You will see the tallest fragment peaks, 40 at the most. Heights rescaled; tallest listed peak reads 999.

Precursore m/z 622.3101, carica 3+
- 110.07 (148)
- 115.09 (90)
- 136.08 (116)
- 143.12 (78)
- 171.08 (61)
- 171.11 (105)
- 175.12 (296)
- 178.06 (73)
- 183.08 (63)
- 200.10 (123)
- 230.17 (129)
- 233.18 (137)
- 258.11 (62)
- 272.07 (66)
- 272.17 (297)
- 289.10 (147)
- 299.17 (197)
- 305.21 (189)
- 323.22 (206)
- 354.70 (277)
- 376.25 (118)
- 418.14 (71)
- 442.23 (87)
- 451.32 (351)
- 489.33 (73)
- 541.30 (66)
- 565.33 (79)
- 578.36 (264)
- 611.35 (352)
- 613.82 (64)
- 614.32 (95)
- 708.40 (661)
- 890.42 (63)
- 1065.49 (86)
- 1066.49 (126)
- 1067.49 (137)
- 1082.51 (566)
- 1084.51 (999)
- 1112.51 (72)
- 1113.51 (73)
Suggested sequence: VAQLEAQC[+57.0215]QEPC[+57.0215]K[+304.2071]
Posterior probability: 99%
Other possibilities: -
Modified residues: carbamidomethylation on C8, carbamidomethylation on C12 and a TMTpro tag on K13
Calculated monoisotopic mass: 1863.9144 Da
Matched intensity: 34%
Bond coverage: 6 of 12
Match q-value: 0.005
Protein: Fibrinogen gamma chain (FGG, P02679)
Species: Homo sapiens
Precursor neutral mass: 1863.908 Da
Order not fixed by the main ion series: V1-A2, L4-E5, A6-E10
Peak labels:
- 110.07 (148) = ?
- 115.09 (90) = ?
- 136.08 (116) = ?
- 143.12 (78) = a2
- 171.08 (61) = ?
- 171.11 (105) = b2
- 175.12 (296) = ?
- 178.06 (73) = ?
- 183.08 (63) = ?
- 200.10 (123) = ?
- 230.17 (129) = ?
- 233.18 (137) = ?
- 258.11 (62) = ?
- 272.07 (66) = ?
- 272.17 (297) = ?
- 289.10 (147) = ?
- 299.17 (197) = b3
- 305.21 (189) = tag ion
- 323.22 (206) = ?
- 354.70 (277) = y3^2
- 376.25 (118) = ?
- 418.14 (71) = internal C[+57.0215]QE
- 442.23 (87) = internal AQLE
- 451.32 (351) = y1
- 489.33 (73) = ?
- 541.30 (66) = b5
- 565.33 (79) = ?
- 578.36 (264) = ?
- 611.35 (352) = y2
- 613.82 (64) = ?
- 614.32 (95) = ?
- 708.40 (661) = y3
- 890.42 (63) = ?
- 1065.49 (86) = ?
- 1066.49 (126) = ?
- 1067.49 (137) = ?
- 1082.51 (566) = ?
- 1084.51 (999) = ?
- 1112.51 (72) = ?
- 1113.51 (73) = ?

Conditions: Organism of origin: Homo sapiens. The proteins were cleaved with trypsin. How were the spectra acquired? On Orbitrap Exploris 480, using HCD.